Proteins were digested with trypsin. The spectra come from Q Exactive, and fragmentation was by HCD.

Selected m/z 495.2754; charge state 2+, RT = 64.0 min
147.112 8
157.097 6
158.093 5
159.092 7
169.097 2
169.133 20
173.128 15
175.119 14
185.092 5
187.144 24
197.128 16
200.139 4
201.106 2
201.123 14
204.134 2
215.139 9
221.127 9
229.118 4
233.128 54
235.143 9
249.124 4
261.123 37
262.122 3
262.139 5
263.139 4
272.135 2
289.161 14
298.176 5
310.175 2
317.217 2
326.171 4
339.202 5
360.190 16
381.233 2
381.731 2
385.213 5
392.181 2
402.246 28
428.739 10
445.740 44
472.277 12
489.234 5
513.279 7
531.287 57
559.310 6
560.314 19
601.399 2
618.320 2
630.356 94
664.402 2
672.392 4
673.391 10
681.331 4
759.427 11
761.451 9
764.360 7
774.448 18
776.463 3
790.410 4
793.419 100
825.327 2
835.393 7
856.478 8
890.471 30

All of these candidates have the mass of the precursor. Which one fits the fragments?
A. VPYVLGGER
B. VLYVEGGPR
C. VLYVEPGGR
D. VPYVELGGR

VPYVELGGR, choice D. Matched b and y ions: 8 for A, 3 for B, 4 for C and 10 for D.

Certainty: 0.99
Labelled peaks:
  158.093 y1-NH3
  169.133 a2
  175.119 y1
  197.128 b2
  201.123 int(VE-CO)
  229.118 int(VE)
  233.128 int(PY-CO)
  235.143 int(YV-CO)
  261.123 int(PY)
  263.139 int(YV)
  272.135 y3-NH3
  289.161 y3
  360.190 b3
  392.181 int(YVE)
  402.246 y4
  445.740 y8^2+
  489.234 int(PYVE)
  513.279 y5-H2O
  531.287 y5
  630.356 y6
  793.419 y7
  890.471 y8
Probable second peptide in the scan: MPSLSPIDK (2+), giving y1 147.112, y2 262.139, y4 472.277, y5 559.310, y6 672.392, y7 759.427, y8 856.478